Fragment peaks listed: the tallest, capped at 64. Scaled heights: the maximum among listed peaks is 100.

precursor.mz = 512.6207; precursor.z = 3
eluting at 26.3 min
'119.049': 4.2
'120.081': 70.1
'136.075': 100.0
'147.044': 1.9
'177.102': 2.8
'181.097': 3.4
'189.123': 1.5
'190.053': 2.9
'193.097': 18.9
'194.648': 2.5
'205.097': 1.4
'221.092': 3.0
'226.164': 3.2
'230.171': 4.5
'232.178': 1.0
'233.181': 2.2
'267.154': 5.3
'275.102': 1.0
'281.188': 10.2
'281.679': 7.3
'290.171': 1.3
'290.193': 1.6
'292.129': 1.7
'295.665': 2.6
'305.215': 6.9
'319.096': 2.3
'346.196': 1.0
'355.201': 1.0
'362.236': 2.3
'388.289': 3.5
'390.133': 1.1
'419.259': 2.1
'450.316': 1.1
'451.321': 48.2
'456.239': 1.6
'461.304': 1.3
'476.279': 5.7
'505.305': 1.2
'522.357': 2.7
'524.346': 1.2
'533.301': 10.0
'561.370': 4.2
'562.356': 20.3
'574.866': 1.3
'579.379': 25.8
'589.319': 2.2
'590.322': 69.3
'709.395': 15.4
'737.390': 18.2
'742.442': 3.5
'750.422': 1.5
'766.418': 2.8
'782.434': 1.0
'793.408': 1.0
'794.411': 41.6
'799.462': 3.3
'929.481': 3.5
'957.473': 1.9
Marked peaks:
  451.321 y1 +K[TMTpro]
  226.164 y1++
  579.379 y2 +Q
  290.193 y2++
  742.442 y3 +Y
  799.462 y4 +G
  362.236 b1 +[TMTpro]-G
  419.259 b2 +G
  476.279 b3 +G
  533.301 b4 +G
  590.322 b5 +G
  737.390 b6 +F
  794.411 b7 +G
  957.473 b8 +Y
  561.370 y2-H2O
  562.356 y2-NH3
  281.679 y2-NH3++
  782.434 y4-NH3
  505.305 a4
  709.395 a6
  766.418 a7
  929.481 a8
  177.102 int(GF-CO)
  193.097 int(GY-CO)
  205.097 int(GF)
  221.092 int(GY)
  292.129 int(YQ)
  120.081 immonium F
  136.075 immonium Y
  305.215 whole tag
First choice: [TMTpro]-GGGGGFGYQK[TMTpro] (prob. 0.99)
Calculated monoisotopic mass: 1534.8389 Da
Precursor error: +0.9 ppm
Explained intensity: 88%
Cleavages seen: 9 of 9
From protein: ATP-dependent RNA helicase DDX18 (DDX18, Q9NVP1)
Observed mass: 1534.840 Da

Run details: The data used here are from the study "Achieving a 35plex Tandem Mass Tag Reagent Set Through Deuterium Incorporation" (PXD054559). Sampled organism(s): Homo sapiens. Recorded for this sample: material: cells. Proteins were digested with trypsin. Which fragmentation method? HCD.